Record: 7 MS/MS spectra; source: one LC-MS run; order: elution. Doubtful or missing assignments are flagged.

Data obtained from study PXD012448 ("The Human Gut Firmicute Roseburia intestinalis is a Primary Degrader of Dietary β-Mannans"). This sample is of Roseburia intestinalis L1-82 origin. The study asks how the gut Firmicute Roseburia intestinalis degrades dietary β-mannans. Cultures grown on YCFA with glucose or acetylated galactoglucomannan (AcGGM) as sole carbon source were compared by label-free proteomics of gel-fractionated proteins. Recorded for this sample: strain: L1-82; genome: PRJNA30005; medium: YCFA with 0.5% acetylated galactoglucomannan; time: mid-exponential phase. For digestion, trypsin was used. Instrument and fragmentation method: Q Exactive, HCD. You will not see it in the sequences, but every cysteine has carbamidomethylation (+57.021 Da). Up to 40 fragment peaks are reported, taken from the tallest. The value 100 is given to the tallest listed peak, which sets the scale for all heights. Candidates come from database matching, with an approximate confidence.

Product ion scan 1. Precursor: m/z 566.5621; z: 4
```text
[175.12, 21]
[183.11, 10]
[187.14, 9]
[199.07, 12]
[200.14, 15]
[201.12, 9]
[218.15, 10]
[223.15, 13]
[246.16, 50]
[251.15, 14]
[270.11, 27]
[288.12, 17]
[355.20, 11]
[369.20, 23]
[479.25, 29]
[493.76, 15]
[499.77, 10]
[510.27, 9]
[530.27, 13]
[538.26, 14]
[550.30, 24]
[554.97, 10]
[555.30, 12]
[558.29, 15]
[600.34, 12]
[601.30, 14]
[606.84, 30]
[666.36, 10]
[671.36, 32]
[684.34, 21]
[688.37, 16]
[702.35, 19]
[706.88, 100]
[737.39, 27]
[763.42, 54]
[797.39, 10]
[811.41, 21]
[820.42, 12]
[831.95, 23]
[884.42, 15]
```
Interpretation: AKDTALHIAEITGIPAREEAR picked at isotope +1
Estimated confidence: 99%
Mods: none
Matched intensity: 70%
Ions assigned:
```text
[175.12, 21] <y1>
[183.11, 10] <b2-NH3>
[187.14, 9] <?>
[199.07, 12] <?>
[200.14, 15] <b2>
[201.12, 9] <?>
[218.15, 10] <?>
[223.15, 13] <int. LH-CO>
[246.16, 50] <y2>
[251.15, 14] <int. LH>
[270.11, 27] <int. DTA-H2O>
[288.12, 17] <int. DTA>
[355.20, 11] <?>
[369.20, 23] <b7 2+>
[479.25, 29] <?>
[493.76, 15] <?>
[499.77, 10] <y9 2+>
[510.27, 9] <?>
[530.27, 13] <?>
[538.26, 14] <?>
[550.30, 24] <y10 2+>
[554.97, 10] <y15 3+>
[555.30, 12] <y15 3+ iso1>
[558.29, 15] <?>
[600.34, 12] <b6>
[601.30, 14] <?>
[606.84, 30] <y11 2+>
[666.36, 10] <?>
[671.36, 32] <y12 2+>
[684.34, 21] <?>
[688.37, 16] <y19 3+>
[702.35, 19] <?>
[706.88, 100] <y13 2+>
[737.39, 27] <b7>
[763.42, 54] <y14 2+>
[797.39, 10] <?>
[811.41, 21] <y7-NH3>
[820.42, 12] <?>
[831.95, 23] <y15 2+>
[884.42, 15] <?>
```

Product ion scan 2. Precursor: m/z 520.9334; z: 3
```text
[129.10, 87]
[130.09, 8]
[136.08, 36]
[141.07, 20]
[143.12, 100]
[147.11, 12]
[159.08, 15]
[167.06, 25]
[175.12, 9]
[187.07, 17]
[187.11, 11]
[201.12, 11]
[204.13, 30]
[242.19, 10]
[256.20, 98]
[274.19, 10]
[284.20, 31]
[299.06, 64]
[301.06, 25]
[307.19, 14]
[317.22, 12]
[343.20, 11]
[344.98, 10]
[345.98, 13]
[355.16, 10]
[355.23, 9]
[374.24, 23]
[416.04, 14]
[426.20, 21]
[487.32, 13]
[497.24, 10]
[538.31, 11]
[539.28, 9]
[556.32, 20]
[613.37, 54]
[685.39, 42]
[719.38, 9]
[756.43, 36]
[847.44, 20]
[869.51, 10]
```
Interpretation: no reliable match

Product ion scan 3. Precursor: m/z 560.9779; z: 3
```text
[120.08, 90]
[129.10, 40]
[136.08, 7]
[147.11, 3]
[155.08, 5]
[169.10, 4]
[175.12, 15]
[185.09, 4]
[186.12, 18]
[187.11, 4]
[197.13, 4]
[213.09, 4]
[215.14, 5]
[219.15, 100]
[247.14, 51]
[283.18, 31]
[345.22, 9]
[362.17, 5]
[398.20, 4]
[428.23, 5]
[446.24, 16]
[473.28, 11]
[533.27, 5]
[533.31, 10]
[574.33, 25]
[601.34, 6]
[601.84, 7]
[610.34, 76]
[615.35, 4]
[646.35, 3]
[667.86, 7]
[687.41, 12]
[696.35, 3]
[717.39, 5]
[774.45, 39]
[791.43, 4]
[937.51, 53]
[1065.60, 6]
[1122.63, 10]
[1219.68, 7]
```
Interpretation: VFVDPGKYSLTQGLR picked at isotope +1
Estimated confidence: 99%
Mods: none
Matched intensity: 91%
Ions assigned:
```text
[120.08, 90] <immonium F>
[129.10, 40] <?>
[136.08, 7] <immonium Y>
[147.11, 3] <?>
[155.08, 5] <int. PG>
[169.10, 4] <?>
[175.12, 15] <y1>
[185.09, 4] <int. DP-CO>
[186.12, 18] <int. GK>
[187.11, 4] <?>
[197.13, 4] <int. LT-H2O>
[213.09, 4] <int. DP>
[215.14, 5] <int. LT>
[219.15, 100] <a2>
[247.14, 51] <b2>
[283.18, 31] <int. PGK>
[345.22, 9] <y3>
[362.17, 5] <int. FVD>
[398.20, 4] <int. DPGK>
[428.23, 5] <?>
[446.24, 16] <int. PGKY>
[473.28, 11] <y4>
[533.27, 5] <int. PGKYS>
[533.31, 10] <y9 2+>
[574.33, 25] <y5>
[601.34, 6] <y11-H2O 2+>
[601.84, 7] <y11-H2O 2+ iso1>
[610.34, 76] <y11 2+>
[615.35, 4] <?>
[646.35, 3] <int. PGKYSL>
[667.86, 7] <y12 2+>
[687.41, 12] <y6>
[696.35, 3] <?>
[717.39, 5] <y13 2+>
[774.45, 39] <y7>
[791.43, 4] <?>
[937.51, 53] <y8>
[1065.60, 6] <y9>
[1122.63, 10] <y10>
[1219.68, 7] <y11>
```

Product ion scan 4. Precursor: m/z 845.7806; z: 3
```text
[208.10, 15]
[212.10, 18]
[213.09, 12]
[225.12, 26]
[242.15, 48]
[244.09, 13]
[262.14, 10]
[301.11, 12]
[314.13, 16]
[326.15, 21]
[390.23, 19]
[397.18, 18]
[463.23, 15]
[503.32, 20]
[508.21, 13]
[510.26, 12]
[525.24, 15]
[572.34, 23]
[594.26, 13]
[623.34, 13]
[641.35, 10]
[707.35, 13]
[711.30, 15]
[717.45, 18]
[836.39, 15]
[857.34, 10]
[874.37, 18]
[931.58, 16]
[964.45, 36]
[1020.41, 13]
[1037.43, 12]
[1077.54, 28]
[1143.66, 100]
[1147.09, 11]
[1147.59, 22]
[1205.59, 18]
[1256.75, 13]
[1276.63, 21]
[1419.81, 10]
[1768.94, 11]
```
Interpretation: IQPNNAQGEYYLPDTLTIIKDK picked at isotope +1
Estimated confidence: 90%
Mods: none
Matched intensity: 60%
Ions assigned:
```text
[208.10, 15] <?>
[212.10, 18] <int. PN>
[213.09, 12] <int. PD>
[225.12, 26] <b2-NH3>
[242.15, 48] <b2>
[244.09, 13] <?>
[262.14, 10] <y2>
[301.11, 12] <?>
[314.13, 16] <int. PDT>
[326.15, 21] <int. PNN>
[390.23, 19] <y3>
[397.18, 18] <int. PNNA>
[463.23, 15] <?>
[503.32, 20] <y4>
[508.21, 13] <?>
[510.26, 12] <?>
[525.24, 15] <int. PNNAQ>
[572.34, 23] <y10 2+>
[594.26, 13] <?>
[623.34, 13] <?>
[641.35, 10] <int. PDTLTI>
[707.35, 13] <?>
[711.30, 15] <?>
[717.45, 18] <y6>
[836.39, 15] <?>
[857.34, 10] <?>
[874.37, 18] <?>
[931.58, 16] <y8>
[964.45, 36] <?>
[1020.41, 13] <?>
[1037.43, 12] <?>
[1077.54, 28] <?>
[1143.66, 100] <y10>
[1147.09, 11] <y20 2+>
[1147.59, 22] <y20 2+ iso1>
[1205.59, 18] <?>
[1256.75, 13] <y11>
[1276.63, 21] <?>
[1419.81, 10] <y12>
[1768.94, 11] <y15>
```

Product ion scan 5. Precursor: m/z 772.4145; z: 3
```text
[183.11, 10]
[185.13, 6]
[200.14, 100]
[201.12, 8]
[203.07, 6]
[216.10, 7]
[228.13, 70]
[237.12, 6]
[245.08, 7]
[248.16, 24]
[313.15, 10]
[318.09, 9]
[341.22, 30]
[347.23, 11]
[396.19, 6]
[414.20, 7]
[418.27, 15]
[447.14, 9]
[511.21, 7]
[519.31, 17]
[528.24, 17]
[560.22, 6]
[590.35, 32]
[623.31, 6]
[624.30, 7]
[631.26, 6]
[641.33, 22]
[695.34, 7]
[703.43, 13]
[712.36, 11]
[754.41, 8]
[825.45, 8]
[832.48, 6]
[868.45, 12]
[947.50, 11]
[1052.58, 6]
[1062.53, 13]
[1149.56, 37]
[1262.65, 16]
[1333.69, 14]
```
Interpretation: NILPTNTNIAISDDEIATAVTK picked at isotope +1
Estimated confidence: 99%
Mods: none
Matched intensity: 88%
Ions assigned:
```text
[183.11, 10] <?>
[185.13, 6] <int. IA>
[200.14, 100] <a2>
[201.12, 8] <y4-NH3 2+>
[203.07, 6] <int. SD>
[216.10, 7] <int. TN>
[228.13, 70] <b2>
[237.12, 6] <?>
[245.08, 7] <int. DE>
[248.16, 24] <y2>
[313.15, 10] <int. PTN>
[318.09, 9] <int. SDD>
[341.22, 30] <b3>
[347.23, 11] <y3>
[396.19, 6] <?>
[414.20, 7] <int. PTNT>
[418.27, 15] <y4>
[447.14, 9] <int. SDDE>
[511.21, 7] <?>
[519.31, 17] <y5>
[528.24, 17] <int. PTNTN>
[560.22, 6] <?>
[590.35, 32] <y6>
[623.31, 6] <y12-NH3 2+>
[624.30, 7] <?>
[631.26, 6] <?>
[641.33, 22] <int. PTNTNI>
[695.34, 7] <?>
[703.43, 13] <y7>
[712.36, 11] <?>
[754.41, 8] <b7>
[825.45, 8] <?>
[832.48, 6] <y8>
[868.45, 12] <b8>
[947.50, 11] <y9>
[1052.58, 6] <b10>
[1062.53, 13] <y10>
[1149.56, 37] <y11>
[1262.65, 16] <y12>
[1333.69, 14] <y13>
```

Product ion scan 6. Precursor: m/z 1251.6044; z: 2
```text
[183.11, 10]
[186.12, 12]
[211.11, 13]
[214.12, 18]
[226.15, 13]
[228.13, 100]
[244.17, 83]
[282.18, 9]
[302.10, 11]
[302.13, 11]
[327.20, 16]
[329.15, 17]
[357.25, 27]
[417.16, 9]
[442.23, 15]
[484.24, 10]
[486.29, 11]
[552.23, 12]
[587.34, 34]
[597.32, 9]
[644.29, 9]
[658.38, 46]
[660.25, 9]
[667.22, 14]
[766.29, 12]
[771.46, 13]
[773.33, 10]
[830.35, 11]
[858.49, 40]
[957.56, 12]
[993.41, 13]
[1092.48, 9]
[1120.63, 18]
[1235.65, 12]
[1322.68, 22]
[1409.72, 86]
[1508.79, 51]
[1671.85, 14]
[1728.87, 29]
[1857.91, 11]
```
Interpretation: INVDSDEGYVSSDYVSIATELPK picked at isotope +1
Estimated confidence: 99%
Mods: none
Matched intensity: 90%
Ions assigned:
```text
[183.11, 10] <?>
[186.12, 12] <int. NV-CO>
[211.11, 13] <b2-NH3>
[214.12, 18] <int. NV>
[226.15, 13] <y2-H2O>
[228.13, 100] <b2>
[244.17, 83] <y2>
[282.18, 9] <?>
[302.10, 11] <int. DEG>
[302.13, 11] <int. VDS>
[327.20, 16] <b3>
[329.15, 17] <int. NVD>
[357.25, 27] <y3>
[417.16, 9] <int. VDSD>
[442.23, 15] <b4>
[484.24, 10] <?>
[486.29, 11] <y4>
[552.23, 12] <?>
[587.34, 34] <y5>
[597.32, 9] <?>
[644.29, 9] <b6>
[658.38, 46] <y6>
[660.25, 9] <?>
[667.22, 14] <?>
[766.29, 12] <?>
[771.46, 13] <y7>
[773.33, 10] <b7>
[830.35, 11] <b8>
[858.49, 40] <y8>
[957.56, 12] <y9>
[993.41, 13] <b9>
[1092.48, 9] <b10>
[1120.63, 18] <y10>
[1235.65, 12] <y11>
[1322.68, 22] <y12>
[1409.72, 86] <y13>
[1508.79, 51] <y14>
[1671.85, 14] <y15>
[1728.87, 29] <y16>
[1857.91, 11] <y17>
```

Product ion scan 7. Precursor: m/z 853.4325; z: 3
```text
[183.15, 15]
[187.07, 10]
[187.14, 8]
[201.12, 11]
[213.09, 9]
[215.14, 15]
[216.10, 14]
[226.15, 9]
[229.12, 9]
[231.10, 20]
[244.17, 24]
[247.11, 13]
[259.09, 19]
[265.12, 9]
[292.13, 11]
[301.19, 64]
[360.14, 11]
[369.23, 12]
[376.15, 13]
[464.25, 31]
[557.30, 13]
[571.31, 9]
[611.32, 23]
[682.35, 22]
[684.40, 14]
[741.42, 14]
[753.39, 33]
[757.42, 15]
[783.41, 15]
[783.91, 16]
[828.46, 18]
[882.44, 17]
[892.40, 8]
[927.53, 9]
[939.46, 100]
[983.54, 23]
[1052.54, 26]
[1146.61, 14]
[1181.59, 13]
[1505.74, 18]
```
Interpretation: KVLDDIGIEYTEEIGEAAFYGPK picked at isotope +1
Estimated confidence: 99%
Mods: none
Matched intensity: 76%
Ions assigned:
```text
[183.15, 15] <?>
[187.07, 10] <int. GE>
[187.14, 8] <?>
[201.12, 11] <int. LD-CO>
[213.09, 9] <int. TE-H2O>
[215.14, 15] <?>
[216.10, 14] <?>
[226.15, 9] <y2-H2O>
[229.12, 9] <int. LD>
[231.10, 20] <int. TE>
[244.17, 24] <y2>
[247.11, 13] <int. YT-H2O>
[259.09, 19] <int. EE>
[265.12, 9] <int. YT>
[292.13, 11] <?>
[301.19, 64] <y3>
[360.14, 11] <int. TEE>
[369.23, 12] <?>
[376.15, 13] <?>
[464.25, 31] <y4>
[557.30, 13] <?>
[571.31, 9] <b5>
[611.32, 23] <y5>
[682.35, 22] <y6>
[684.40, 14] <b6>
[741.42, 14] <b7>
[753.39, 33] <y7>
[757.42, 15] <?>
[783.41, 15] <?>
[783.91, 16] <?>
[828.46, 18] <?>
[882.44, 17] <y8>
[892.40, 8] <?>
[927.53, 9] <?>
[939.46, 100] <y9>
[983.54, 23] <b9>
[1052.54, 26] <y10>
[1146.61, 14] <b10>
[1181.59, 13] <y11>
[1505.74, 18] <b13>
```